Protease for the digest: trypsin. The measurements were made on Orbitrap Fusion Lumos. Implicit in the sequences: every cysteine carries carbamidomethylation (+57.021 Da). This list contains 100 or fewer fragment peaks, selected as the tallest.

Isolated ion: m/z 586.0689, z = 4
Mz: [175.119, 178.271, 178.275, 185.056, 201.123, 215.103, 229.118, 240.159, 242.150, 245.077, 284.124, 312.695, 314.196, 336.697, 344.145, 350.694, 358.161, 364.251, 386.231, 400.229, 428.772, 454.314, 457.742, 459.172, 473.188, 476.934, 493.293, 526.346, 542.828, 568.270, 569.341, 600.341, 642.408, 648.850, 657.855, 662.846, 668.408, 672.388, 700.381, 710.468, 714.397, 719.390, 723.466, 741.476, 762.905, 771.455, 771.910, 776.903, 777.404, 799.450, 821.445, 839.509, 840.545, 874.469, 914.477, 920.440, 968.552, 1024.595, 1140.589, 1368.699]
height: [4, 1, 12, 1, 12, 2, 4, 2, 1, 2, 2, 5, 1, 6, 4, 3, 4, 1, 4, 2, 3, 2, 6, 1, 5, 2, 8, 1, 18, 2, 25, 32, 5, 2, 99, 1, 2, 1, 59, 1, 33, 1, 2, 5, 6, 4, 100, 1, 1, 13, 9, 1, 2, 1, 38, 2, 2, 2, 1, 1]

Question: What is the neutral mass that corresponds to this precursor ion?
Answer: 2340.246 Da, obtained as 4 × (m/z − 1.00728).

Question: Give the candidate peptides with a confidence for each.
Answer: {"LRLADMVDIDDVEEALRLVR": "99%"}

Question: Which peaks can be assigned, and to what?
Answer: y1+ at 175.119, int. DI-CO at 201.123, int. VD at 215.103, int. DI at 229.118, int. DID at 344.145, b6++ at 350.694, int. VEE at 358.161, y6++ at 364.251, b7++ at 400.229, y7++ at 428.772, b4+ at 454.314, b8++ at 457.742, int. DIDD at 459.172, int. DVEE at 473.188, y8++ at 493.293, y4-NH3+ at 526.346, y9++ at 542.828, b5+ at 569.341, y10++ at 600.341, y11-H2O++ at 648.850, y11++ at 657.855, a6+ at 672.388, b6+ at 700.381, y6-NH3+ at 710.468, y12++ at 714.397, y13-H2O++ at 762.905, a7+ at 771.455, y13++ at 771.910, b7+ at 799.450, y14++ at 821.445, y7-NH3+ at 839.509, b8+ at 914.477, y8-NH3+ at 968.552

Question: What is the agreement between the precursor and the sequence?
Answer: The theoretical value, m/z 586.0691, yields a relative error of -0.3 ppm.